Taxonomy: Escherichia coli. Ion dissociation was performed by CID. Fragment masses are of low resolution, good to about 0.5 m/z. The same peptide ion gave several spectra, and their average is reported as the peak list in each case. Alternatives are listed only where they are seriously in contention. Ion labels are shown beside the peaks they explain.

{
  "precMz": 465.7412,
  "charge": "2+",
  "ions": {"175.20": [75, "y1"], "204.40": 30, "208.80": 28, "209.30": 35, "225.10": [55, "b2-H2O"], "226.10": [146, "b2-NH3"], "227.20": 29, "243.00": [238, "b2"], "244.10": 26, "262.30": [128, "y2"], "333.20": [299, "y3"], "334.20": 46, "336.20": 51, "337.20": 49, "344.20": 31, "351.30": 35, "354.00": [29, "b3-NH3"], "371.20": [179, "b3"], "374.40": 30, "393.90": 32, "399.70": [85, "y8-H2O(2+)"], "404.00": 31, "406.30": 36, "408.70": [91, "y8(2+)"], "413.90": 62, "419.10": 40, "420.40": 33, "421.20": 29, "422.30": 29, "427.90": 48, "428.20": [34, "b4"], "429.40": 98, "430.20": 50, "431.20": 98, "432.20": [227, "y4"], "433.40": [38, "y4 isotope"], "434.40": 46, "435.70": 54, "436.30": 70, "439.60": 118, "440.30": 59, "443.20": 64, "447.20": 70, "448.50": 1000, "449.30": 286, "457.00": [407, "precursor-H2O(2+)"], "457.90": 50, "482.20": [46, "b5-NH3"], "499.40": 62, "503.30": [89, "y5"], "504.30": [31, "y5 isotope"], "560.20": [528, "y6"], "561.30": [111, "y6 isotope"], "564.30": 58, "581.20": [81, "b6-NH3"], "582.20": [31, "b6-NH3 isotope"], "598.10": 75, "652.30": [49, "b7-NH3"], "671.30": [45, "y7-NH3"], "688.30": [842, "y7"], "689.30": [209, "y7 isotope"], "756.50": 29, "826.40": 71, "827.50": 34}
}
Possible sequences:
#1 NQQGAVASR | confident
Modified residues: none | Chemical formula: C36H63N15O14 | Taxon: Escherichia coli